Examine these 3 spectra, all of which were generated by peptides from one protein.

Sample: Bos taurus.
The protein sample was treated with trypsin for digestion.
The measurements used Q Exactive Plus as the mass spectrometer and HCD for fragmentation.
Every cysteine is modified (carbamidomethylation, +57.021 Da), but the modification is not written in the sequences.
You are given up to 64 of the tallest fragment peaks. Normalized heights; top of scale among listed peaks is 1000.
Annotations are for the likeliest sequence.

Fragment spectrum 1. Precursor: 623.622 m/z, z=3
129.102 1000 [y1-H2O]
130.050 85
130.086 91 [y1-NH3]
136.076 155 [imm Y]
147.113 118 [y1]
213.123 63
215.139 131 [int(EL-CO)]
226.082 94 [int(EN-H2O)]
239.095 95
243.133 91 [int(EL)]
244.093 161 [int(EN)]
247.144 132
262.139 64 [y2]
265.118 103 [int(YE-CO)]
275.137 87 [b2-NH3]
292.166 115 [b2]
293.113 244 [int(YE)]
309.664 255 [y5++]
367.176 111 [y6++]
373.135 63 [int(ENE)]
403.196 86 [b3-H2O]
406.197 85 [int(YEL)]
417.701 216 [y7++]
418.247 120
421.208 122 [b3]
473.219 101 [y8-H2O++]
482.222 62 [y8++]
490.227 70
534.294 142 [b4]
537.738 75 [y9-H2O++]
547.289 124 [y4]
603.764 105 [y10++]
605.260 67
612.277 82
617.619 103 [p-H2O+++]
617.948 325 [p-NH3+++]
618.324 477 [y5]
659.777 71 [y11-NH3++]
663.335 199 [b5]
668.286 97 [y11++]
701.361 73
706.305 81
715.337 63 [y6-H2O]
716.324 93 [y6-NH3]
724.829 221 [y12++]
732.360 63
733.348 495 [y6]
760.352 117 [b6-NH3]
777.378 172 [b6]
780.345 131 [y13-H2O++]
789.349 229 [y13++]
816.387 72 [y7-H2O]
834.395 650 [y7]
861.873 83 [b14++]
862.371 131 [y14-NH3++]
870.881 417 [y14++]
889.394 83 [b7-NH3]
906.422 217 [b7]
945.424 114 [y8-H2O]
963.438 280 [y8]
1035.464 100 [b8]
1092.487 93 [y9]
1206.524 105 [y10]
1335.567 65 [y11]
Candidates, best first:
1. KYELENEETDAERN(deam)K - 99%

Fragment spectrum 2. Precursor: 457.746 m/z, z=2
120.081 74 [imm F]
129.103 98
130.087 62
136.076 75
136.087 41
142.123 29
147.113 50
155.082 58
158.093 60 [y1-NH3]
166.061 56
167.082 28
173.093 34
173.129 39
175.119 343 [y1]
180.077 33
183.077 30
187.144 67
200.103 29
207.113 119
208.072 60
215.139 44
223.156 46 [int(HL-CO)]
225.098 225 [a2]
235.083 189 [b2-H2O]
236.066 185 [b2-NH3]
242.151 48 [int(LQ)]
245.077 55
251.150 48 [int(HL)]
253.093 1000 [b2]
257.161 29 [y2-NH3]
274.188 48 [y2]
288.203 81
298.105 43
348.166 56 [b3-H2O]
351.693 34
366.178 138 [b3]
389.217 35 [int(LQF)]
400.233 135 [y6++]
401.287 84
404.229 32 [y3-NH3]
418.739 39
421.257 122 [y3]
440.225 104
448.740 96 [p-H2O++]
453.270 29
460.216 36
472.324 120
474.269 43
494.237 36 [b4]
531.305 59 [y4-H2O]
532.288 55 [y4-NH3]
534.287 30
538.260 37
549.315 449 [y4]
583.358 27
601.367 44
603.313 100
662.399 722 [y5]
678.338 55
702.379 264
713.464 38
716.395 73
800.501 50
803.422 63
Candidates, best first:
1. N(deam)HLQFVR - 99%

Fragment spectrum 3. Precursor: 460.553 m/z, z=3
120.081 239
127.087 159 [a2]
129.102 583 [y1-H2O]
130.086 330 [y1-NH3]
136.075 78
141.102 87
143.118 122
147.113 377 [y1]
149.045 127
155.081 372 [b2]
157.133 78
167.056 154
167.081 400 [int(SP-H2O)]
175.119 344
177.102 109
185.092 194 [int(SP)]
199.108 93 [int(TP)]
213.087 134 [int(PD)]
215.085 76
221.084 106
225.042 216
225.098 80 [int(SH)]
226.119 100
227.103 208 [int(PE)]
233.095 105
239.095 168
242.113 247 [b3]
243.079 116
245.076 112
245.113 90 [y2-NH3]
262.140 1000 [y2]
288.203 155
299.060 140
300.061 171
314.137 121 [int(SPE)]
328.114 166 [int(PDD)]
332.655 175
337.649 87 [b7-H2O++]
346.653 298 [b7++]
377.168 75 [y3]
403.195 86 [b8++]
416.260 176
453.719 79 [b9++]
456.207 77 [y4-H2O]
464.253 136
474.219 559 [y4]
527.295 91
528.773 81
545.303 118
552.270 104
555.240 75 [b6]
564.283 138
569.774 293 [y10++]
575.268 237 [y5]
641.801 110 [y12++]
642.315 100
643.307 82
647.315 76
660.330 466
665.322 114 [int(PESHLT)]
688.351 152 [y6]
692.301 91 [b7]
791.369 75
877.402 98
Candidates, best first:
1. PGSPESHLTPDDK - 99%

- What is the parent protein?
  Lengsin (LGSN, F1MZE0).

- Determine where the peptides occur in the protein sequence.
  PGSPESHLTPDDK (75-87), NHLQFVR (148-154), KYELENEETDAERNK (554-568).

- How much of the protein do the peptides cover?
  35 of 574 amino acid residues (6%).